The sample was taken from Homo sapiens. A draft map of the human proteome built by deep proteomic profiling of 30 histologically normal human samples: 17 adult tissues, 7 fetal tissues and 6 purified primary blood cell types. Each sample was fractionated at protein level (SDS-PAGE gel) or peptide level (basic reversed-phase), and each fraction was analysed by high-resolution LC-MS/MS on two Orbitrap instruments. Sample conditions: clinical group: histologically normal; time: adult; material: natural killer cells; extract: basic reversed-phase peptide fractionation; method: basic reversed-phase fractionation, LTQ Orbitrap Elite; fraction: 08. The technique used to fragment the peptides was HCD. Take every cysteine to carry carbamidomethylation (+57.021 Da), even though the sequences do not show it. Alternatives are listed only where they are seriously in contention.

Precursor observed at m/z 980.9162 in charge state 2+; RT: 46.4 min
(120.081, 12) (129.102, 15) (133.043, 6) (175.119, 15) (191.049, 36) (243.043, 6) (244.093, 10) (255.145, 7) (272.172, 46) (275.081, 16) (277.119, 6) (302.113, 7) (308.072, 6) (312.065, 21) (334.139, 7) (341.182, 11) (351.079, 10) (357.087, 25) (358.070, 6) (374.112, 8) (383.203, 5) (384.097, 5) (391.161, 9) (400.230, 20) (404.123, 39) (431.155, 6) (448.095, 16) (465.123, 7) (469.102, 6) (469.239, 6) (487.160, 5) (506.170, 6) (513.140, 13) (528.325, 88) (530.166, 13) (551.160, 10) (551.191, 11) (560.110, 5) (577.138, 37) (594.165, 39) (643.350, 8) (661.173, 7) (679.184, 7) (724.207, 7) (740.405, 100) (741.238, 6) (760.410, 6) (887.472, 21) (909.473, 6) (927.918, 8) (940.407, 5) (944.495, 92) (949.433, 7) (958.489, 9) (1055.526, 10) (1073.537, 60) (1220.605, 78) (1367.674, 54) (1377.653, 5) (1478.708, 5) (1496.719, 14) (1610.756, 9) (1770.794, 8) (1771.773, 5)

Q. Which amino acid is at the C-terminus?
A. Arginine (R)

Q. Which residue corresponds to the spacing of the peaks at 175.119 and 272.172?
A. Observed 97.053, residue mass 97.053, matched to proline (P).

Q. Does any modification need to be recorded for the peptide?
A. Yes. Reportable: carbamylation on the N-terminus and oxidation on M1.

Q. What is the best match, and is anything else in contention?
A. [+43.0058]-M[+15.9949]CNEFFEGFPDKQPR
Reliability: very strong

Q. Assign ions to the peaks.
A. 120.081 = immonium F, 133.043 = immonium C(cam), 175.119 = y1+, 191.049 = b1+, 244.093 = internal-NE, 255.145 = y2-NH3+, 272.172 = y2+, 275.081 = internal-CN, 277.119 = internal-EF, 334.139 = internal-FEG, 341.182 = internal-PDK, 351.079 = b2+, 383.203 = y3-NH3+, 391.161 = internal-NEF, 400.230 = y3+, 404.123 = internal-CNE, 448.095 = b3-NH3+, 465.123 = b3+, 469.239 = internal-PDKQ, 528.325 = y4+, 530.166 = b4-CH4SO+, 551.191 = internal-CNEF, 577.138 = b4-NH3+, 594.165 = b4+, 643.350 = y5+, 724.207 = b5-NH3+, 740.405 = y6+, 741.238 = b5+, 887.472 = y7+, 944.495 = y8+, 1055.526 = y9-H2O+, 1073.537 = y9+, 1220.605 = y10+, 1367.674 = y11+, 1478.708 = y12-H2O+, 1496.719 = y12+, 1610.756 = y13+, 1770.794 = y14+